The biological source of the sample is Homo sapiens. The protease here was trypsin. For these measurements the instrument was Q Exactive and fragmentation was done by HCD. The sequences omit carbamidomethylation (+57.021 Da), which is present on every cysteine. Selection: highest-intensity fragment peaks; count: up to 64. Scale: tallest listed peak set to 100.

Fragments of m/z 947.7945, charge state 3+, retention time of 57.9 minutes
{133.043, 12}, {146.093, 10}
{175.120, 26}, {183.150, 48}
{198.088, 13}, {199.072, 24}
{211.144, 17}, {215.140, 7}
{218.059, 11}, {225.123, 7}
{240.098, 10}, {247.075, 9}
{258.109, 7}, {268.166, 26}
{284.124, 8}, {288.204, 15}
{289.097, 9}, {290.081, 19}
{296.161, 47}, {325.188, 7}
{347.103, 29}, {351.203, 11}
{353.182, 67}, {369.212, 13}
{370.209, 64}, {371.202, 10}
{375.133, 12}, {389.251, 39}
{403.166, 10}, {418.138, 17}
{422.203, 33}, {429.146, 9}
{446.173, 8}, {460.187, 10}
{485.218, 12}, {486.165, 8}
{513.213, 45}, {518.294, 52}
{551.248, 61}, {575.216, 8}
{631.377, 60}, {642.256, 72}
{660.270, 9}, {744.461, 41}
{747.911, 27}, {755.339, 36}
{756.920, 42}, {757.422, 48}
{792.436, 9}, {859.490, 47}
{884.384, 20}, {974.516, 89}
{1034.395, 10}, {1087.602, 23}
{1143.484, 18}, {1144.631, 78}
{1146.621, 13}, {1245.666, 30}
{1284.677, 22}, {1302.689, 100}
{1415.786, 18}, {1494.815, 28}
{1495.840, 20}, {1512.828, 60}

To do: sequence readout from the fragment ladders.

The uncharged mass of the precursor at m/z 947.7945 (3+) is 2840.362 Da.

y ladder (C-terminus first), start = water + proton (19.018):
y1 175.120: +156.102 = R
y2 288.204: +113.084 = L/I
y3 389.251: +101.047 = T
y4 518.294: +129.043 = E
y5 631.377: +113.083 = L/I
y6 744.461: +113.084 = L/I
y7 859.490: +115.029 = D
y8 974.516: +115.026 = D
y9 1087.602: +113.086 = L/I
y10 1144.631: +57.029 = G
y11 1245.666: +101.035 = T
y12 1302.689: +57.023 = G
y13 1415.786: +113.097 = L/I
y14 1512.828: +97.042 = P
The last y ion falls 1328.54 short of MH+, which corresponds to a gap (residues unknown)

b series, read from the N-terminus, beginning at a proton (1.007):
b? 225.123: +224.116 = a gap (residues unknown)
b? 296.161: +71.038 = A
b? 353.182: +57.021 = G
b? 513.213: +160.031 = C(+57.02)
b? 642.256: +129.043 = E
b? 755.339: +113.083 = L/I
b? 884.384: +129.045 = E
b? 1143.484: +259.100 = a gap, perhaps C(+57.02) + V, or M + Q

Between the cleavages of b 1143.484 and y 1512.828, by the precursor mass: 186.06 = a gap, perhaps W, or A + D, or E + G

Putting the steps together: <224.116>AGCELE<259.100><186.06>PLGTGLDDLLETLR. This is not a full sequence. Mass does not tell L from I, so L stands for either.

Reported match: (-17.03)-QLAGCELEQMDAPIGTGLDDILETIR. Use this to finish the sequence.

224.116 Da is (-17.03)-QL, whose residues add up to 224.116.
259.100 Da is QM, whose residues add up to 259.099.
186.06 Da is DA, whose residues add up to 186.064.
The whole peptide comes to 2840.357 Da, against 2840.362 measured.

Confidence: 0.99
Peak assignments: imm C(cam) (133.043), y1 (175.120), PI-CO internal (183.150), PI internal (211.144), TI internal (215.140), GC internal (218.059), b2 (225.123), EQ-H2O internal (240.098), MD internal (247.075), EQ internal (258.109), a3 (268.166), DAP internal (284.124), y2 (288.204), AGC internal (289.097), CE internal (290.081), b3 (296.161), a4 (325.188), GCE internal (347.103), b4 (353.182), PIGT internal (369.212), QMD internal (375.133), y3 (389.251), CEL internal (403.166), AGCE internal (418.138), QMDA internal (446.173), GCEL internal (460.187), a5 (485.218), b5 (513.213), y4 (518.294), y5 (631.377), b6 (642.256), y6 (744.461), y14-H2O 2+ (747.911), b7 (755.339), y14 2+ (756.920), y14 2+ M+1 (757.422), y15 2+ (792.436), y7 (859.490), b8 (884.384), y8 (974.516), y9 (1087.602), b10 (1143.484), y10 (1144.631), y11 (1245.666), y12-H2O (1284.677), y12 (1302.689), y13 (1415.786), y14-H2O (1494.815), y14 (1512.828)